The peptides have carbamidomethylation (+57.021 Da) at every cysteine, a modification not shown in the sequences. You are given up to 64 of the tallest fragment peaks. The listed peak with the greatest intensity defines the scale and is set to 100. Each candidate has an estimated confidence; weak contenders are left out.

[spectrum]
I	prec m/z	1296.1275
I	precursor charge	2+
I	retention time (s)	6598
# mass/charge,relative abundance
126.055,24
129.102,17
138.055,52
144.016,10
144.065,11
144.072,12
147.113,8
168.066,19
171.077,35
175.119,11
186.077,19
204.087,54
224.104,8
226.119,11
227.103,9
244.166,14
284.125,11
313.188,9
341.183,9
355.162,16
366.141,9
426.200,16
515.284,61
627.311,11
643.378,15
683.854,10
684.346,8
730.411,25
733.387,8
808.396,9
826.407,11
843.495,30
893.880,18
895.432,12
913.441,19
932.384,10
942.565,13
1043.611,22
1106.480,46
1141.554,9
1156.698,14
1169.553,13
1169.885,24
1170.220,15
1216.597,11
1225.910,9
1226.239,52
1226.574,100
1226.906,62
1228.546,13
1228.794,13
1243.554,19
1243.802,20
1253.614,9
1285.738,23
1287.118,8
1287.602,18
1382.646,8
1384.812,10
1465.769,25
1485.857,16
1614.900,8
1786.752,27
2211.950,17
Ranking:
  AENCNGSDEETVELTVLSKPSSPK (99%)
Modified residues: only the fixed ones
Chemical formula: C106H175N29O44S
Monoisotopic mass: 2590.2068 Da
Mass error: +13.0 ppm
Backbone bonds with an ion: 13 of 23
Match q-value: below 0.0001
Protein: Hemolin (A0A8R2M820)
Species: Bombyx mori
Peaks accounted for: [(129.102, "y1-18"), (147.113, "y1"), (244.166, "y2"), (313.188, "y3-18"), (515.284, "y5"), (643.378, "y6"), (730.411, "y7"), (843.495, "y8"), (942.565, "y9"), (1043.611, "y10"), (1156.698, "y11"), (1285.738, "y12"), (1287.118, "precursor-18^2"), (1287.602, "precursor-17^2"), (1384.812, "y13"), (1485.857, "y14"), (1614.900, "y15")]

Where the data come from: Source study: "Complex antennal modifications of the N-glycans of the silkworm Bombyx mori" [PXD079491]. organism=Bombyx mori. Recorded for this sample: extract: HILIC glycopeptide enrichment, trypsin in-solution digest. The peptides come from proteins digested with trypsin. Acquired on Q Exactive HF with HCD.